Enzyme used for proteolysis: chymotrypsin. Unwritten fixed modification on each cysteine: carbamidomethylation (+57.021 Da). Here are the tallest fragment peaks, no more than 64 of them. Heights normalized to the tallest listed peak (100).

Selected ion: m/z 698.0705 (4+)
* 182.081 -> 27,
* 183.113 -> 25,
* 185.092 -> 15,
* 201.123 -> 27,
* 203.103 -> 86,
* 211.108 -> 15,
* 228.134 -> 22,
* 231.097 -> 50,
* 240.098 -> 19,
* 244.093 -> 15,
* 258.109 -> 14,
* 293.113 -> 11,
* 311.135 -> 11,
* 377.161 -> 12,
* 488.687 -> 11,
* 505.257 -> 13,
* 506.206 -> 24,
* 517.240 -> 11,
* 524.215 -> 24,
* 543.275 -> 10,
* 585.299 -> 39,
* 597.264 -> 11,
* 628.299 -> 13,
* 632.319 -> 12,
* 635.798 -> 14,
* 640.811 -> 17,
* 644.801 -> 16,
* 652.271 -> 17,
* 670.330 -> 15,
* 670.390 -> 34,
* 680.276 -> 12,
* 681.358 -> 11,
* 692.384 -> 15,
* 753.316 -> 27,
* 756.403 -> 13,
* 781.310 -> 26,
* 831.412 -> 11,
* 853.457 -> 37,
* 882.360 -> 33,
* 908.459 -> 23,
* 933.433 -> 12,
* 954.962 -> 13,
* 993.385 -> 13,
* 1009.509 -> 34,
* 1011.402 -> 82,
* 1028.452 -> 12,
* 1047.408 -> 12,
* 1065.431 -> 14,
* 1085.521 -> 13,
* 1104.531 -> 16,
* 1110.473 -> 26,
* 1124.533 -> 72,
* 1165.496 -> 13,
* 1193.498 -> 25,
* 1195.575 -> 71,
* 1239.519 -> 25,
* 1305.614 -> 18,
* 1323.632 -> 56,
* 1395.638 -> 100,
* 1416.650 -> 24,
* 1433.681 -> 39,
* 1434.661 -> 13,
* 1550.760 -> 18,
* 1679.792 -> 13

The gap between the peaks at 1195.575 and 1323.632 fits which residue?
Delta = 128.057; match: glutamine (Q) (residue mass 128.059).

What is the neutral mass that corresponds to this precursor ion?
From (m/z − 1.00728) × 4 we get 2788.253 Da.

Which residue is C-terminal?
Phenylalanine (F)

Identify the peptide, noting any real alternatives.
TEEQHQEEVEVQQADTSERKQNF
Est. probability: 0.99

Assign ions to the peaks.
203.103 -> a2; 1011.402 -> b8; 1124.533 -> y9; 1195.575 -> y10; 1323.632 -> y11; 231.097 -> b2; 1433.681 -> y12-H2O; 1009.509 -> y8; 882.360 -> b7; 753.316 -> b6; 1110.473 -> b9; 1239.519 -> b10; 506.206 -> b8²⁺; 908.459 -> y7; 228.134 -> int. VQ; 240.098 -> int. EQ-H2O; 1305.614 -> y11-H2O; 1550.760 -> y13; 692.384 -> y5; 258.109 -> int. EQ; 1434.661 -> y12-NH3; 1679.792 -> y14; 993.385 -> b8-H2O; 505.257 -> y8²⁺; 377.161 -> b6²⁺